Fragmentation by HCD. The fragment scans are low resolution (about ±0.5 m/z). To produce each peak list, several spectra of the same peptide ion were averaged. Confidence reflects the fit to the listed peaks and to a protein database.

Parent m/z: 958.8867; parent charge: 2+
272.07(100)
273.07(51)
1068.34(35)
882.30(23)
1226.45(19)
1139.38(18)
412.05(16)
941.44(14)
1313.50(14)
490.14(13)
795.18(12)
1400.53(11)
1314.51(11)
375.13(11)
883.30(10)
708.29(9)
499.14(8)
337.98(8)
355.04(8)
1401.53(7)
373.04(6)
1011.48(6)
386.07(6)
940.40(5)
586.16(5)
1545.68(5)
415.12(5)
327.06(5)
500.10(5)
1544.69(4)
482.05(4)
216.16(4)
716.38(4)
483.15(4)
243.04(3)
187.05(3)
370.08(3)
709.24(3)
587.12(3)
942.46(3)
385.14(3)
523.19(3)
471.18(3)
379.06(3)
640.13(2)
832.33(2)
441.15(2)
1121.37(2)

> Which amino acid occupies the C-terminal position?
Lysine [K].

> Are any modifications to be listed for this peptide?
No, none.

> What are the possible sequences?
ENEGSSSSAGESSSMDIDK
Reliability: secure

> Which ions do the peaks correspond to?
375.13 = y3, 490.14 = y4, 708.29 = y6, 795.18 = y7, 882.30 = y8, 1011.48 = y9, 1068.34 = y10, 1139.38 = y11, 1226.45 = y12, 1313.50 = y13, 1400.53 = y14, 1544.69 = y16, 373.04 = b3, 1121.37 = y11-H2O, 355.04 = b3-H2O, 412.05 = b4-H2O, 499.14 = b5-H2O, 586.16 = b6-H2O, 832.33 = b9-NH3, 216.16 = a2, 709.24 = y6+i, 883.30 = y8+i, 1314.51 = y13+i, 1401.53 = y14+i, 1545.68 = y16+i

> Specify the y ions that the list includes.
y3, y4, y6, y7, y8, y9, y10, y11, y12, y13, y14 and y16.